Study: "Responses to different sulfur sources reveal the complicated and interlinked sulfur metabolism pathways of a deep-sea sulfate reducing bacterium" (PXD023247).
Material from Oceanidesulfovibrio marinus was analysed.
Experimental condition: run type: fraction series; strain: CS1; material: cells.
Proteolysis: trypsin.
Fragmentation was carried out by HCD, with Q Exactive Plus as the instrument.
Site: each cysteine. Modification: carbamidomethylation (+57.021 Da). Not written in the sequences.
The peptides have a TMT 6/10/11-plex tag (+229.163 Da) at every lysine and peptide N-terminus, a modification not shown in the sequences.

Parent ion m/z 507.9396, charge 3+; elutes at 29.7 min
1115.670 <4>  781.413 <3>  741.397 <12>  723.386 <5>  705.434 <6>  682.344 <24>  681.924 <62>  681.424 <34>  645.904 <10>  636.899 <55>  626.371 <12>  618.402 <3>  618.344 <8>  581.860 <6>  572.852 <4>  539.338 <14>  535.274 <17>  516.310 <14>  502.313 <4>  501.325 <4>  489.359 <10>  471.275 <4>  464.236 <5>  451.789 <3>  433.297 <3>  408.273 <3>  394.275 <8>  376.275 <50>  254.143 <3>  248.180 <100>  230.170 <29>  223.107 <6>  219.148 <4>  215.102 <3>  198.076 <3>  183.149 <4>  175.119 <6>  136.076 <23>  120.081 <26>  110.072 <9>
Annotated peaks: {"y1 +K": 376.275, "y2 +Y": 539.338, "y3 +S": 626.371, "y4 +D": 741.397, "b2 +M[Oxidation]S": 464.236, "b3 +A": 535.274, "b4 +F": 682.344, "b5 +V": 781.413, "y4-H2O": 723.386, "b3-CH4SO": 471.275, "b4-CH4SO": 618.344, "imm F": 120.081, "imm Y": 136.076, "tag ion": 230.170}
Best match: M[Oxidation]SAFVDSYK, 99%
Modifications: oxidation on M1 | Calculated monoisotopic mass: 1520.7951 Da | Cleavages seen: 7 of 8 | Stretches of unproven order: M1-S2